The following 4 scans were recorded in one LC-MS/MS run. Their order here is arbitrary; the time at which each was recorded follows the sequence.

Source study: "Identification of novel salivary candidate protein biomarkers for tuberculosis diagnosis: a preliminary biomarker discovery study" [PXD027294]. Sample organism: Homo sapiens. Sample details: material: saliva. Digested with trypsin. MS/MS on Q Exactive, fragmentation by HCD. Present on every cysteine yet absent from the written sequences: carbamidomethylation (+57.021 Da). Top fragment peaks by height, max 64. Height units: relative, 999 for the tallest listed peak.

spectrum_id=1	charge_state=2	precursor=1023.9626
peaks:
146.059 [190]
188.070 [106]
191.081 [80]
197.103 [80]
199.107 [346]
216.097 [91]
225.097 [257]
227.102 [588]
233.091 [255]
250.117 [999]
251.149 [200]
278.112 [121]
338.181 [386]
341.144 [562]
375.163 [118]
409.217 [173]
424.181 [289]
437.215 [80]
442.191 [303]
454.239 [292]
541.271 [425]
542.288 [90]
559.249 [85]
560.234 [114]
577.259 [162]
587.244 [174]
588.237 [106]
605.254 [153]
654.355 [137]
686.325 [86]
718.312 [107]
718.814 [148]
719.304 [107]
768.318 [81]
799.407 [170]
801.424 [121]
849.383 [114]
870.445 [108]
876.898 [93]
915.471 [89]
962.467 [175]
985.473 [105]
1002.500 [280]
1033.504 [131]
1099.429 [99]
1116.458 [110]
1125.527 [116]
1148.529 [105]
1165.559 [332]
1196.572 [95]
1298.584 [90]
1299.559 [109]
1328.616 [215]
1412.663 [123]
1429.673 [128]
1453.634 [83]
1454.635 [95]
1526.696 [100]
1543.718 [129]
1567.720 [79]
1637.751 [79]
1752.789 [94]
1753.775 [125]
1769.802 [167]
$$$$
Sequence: NYPENTYYSNFISHLAN, very high, 99%
Matched peaks: 454.239 -> y4, 541.271 -> y5, 654.355 -> y6, 801.424 -> y7, 915.471 -> y8, 1002.500 -> y9, 1165.559 -> y10, 1328.616 -> y11, 1429.673 -> y12, 1543.718 -> y13, 1769.802 -> y15, 278.112 -> b2, 375.163 -> b3, 719.304 -> b6, 437.215 -> y4-NH3, 985.473 -> y9-NH3, 1148.529 -> y10-NH3, 1412.663 -> y12-NH3, 1526.696 -> y13-NH3, 1752.789 -> y15-NH3, 876.898 -> y15-NH3 2+, 250.117 -> a2, 338.181 -> int. ISH, 341.144 -> int. PEN, 409.217 -> int. SHLA, 442.191 -> int. PENT, 605.254 -> int. PENTY, 768.318 -> int. PENTYY
RT (min): 71.2

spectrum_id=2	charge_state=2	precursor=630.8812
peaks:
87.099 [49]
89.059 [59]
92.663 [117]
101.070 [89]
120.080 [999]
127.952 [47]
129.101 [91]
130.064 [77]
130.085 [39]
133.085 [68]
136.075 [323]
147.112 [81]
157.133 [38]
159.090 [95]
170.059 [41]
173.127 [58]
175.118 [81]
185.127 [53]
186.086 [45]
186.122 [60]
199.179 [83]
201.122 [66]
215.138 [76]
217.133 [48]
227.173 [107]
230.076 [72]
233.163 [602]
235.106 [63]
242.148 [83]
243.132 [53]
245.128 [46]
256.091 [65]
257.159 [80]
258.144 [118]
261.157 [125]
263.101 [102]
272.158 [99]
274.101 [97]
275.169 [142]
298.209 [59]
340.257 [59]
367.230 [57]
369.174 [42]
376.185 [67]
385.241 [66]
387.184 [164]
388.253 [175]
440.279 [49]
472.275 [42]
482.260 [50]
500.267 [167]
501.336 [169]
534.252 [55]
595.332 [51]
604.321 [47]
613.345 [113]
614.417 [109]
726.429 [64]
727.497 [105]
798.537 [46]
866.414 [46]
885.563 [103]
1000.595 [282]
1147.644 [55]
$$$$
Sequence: LFDSALLLLQK, very high, 99%
Matched peaks: 147.112 -> y1, 275.169 -> y2, 388.253 -> y3, 501.336 -> y4, 614.417 -> y5, 727.497 -> y6, 798.537 -> y7, 885.563 -> y8, 1000.595 -> y9, 261.157 -> b2, 376.185 -> b3, 534.252 -> b5, 129.101 -> y1-H2O, 130.085 -> y1-NH3, 257.159 -> y2-H2O, 258.144 -> y2-NH3, 233.163 -> a2, 157.133 -> int. AL-CO, 185.127 -> int. AL, 199.179 -> int. LL-CO, 227.173 -> int. LL, 235.106 -> int. FD-CO, 242.148 -> int. LQ, 256.091 -> int. DSA-H2O, 263.101 -> int. FD, 272.158 -> int. SAL, 274.101 -> int. DSA, 298.209 -> int. ALL, 340.257 -> int. LLL, 385.241 -> int. SALL, 387.184 -> int. DSAL, 101.070 -> immonium Q, 120.080 -> immonium F
RT (min): 74.5

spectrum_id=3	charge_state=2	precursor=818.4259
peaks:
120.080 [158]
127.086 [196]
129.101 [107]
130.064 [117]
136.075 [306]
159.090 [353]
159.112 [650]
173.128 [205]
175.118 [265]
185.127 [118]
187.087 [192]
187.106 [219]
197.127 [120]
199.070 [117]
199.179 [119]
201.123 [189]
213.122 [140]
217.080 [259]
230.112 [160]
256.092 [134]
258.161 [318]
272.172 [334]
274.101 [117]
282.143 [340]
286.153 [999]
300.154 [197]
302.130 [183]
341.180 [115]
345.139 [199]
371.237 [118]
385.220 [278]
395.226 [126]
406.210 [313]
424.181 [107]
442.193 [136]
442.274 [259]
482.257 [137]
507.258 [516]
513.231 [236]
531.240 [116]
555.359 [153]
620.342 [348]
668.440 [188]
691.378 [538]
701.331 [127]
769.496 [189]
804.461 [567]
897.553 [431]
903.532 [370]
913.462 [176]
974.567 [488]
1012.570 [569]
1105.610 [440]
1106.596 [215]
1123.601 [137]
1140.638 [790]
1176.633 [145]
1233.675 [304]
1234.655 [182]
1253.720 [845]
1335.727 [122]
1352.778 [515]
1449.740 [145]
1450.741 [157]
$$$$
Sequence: SVDTGAMAVLALTCVK, very high, 99%
Matched peaks: 406.210 -> y3, 507.258 -> y4, 620.342 -> y5, 691.378 -> y6, 804.461 -> y7, 903.532 -> y8, 974.567 -> y9, 1105.610 -> y10, 1176.633 -> y11, 1233.675 -> y12, 1449.740 -> y14, 187.106 -> b2, 302.130 -> b3, 531.240 -> b6, 129.101 -> y1-H2O, 442.193 -> b5-H2O, 513.231 -> b6-H2O, 159.112 -> a2, 230.112 -> int. TGA, 256.092 -> int. DTG-H2O, 274.101 -> int. DTG, 345.139 -> int. DTGA, 1450.741 -> y14 iso1
RT (min): 73.0

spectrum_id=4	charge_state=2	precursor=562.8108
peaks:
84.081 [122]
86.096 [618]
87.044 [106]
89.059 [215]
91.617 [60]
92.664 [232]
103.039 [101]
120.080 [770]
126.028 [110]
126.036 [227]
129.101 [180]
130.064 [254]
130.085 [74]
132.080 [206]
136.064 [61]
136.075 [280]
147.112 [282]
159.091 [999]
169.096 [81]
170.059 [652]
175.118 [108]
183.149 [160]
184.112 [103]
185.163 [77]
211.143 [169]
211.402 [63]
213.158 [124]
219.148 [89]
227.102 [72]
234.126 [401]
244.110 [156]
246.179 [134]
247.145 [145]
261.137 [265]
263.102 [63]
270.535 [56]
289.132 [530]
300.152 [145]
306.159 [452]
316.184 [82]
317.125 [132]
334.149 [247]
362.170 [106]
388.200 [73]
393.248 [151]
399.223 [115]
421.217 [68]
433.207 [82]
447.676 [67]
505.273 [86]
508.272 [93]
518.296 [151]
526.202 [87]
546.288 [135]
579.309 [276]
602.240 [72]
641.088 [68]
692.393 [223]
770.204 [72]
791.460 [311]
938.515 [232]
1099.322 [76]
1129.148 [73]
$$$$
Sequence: WFVLADFVK, very high, 99%
Matched peaks: 147.112 -> y1, 246.179 -> y2, 393.248 -> y3, 508.272 -> y4, 579.309 -> y5, 692.393 -> y6, 791.460 -> y7, 334.149 -> b2, 129.101 -> y1-H2O, 130.085 -> y1-NH3, 306.159 -> a2, 300.152 -> int. LAD, 362.170 -> int. DFV, 399.223 -> int. VLAD, 433.207 -> int. ADFV, 84.081 -> immonium K-NH3, 86.096 -> immonium L/I, 120.080 -> immonium F, 159.091 -> immonium W
RT (min): 77.6